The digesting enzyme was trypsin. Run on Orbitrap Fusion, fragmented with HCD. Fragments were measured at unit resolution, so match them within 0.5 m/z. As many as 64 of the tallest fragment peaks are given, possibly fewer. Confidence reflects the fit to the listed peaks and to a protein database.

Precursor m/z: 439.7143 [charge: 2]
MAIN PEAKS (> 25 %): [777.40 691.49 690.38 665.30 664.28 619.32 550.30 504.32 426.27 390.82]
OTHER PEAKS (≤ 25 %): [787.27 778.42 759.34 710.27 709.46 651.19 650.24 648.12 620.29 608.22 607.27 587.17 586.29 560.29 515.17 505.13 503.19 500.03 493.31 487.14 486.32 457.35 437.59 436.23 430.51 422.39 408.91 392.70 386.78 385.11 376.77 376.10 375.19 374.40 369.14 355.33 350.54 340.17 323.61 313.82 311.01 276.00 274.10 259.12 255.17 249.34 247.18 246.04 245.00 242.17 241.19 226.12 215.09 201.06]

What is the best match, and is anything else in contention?
TSADEVTR
How sure: 99%

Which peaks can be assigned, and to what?
242.17 → b3-H2O
259.12 → y2-NH3
375.19 → b4 or y3
504.32 → y4
505.13 → y4 M+1
619.32 → y5
620.29 → y5 M+1
690.38 → y6
691.49 → y6 M+1
759.34 → y7-H2O
777.40 → y7
778.42 → y7 M+1

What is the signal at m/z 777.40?
m/z 777.40 is y7: the last 7 residues (SADEVTR), charge 1+.

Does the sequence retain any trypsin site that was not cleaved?
Missed cleavages: none.